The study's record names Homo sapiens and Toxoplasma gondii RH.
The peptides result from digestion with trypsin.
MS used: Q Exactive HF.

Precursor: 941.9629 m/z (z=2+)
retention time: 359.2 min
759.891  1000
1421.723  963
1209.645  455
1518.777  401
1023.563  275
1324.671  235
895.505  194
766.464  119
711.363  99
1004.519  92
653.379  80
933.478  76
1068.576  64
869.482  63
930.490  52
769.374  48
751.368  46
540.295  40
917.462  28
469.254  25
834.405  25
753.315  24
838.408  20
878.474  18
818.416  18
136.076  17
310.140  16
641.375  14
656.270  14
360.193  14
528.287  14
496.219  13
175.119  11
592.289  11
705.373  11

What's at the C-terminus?
R = arginine.

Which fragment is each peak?
y1 +R 175.119; y3 +FF 469.254; y4 +A 540.295; y5 +L 653.379; y6 +I 766.464; y7 +E 895.505; y8 +Q 1023.563; y9 +W 1209.645; y10 +D 1324.671; y11 +P 1421.723; y11++ 711.363; y12 +P 1518.777; y12++ 759.891; y7-NH3 878.474; b6-H2O 656.270; int. PPD 310.140; int. PPDW 496.219; immonium Y 136.076

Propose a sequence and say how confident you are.
1. YSNPPDWQEILAFFR (confidence 99%)

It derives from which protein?
ABC transporter, putative (BN1205_037500, B9Q0D3, Toxoplasma gondii), residues 145 to 159.

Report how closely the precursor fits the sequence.
The computed m/z is 941.9598; the error is therefore +3.3 ppm.

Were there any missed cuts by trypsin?
Count: 0.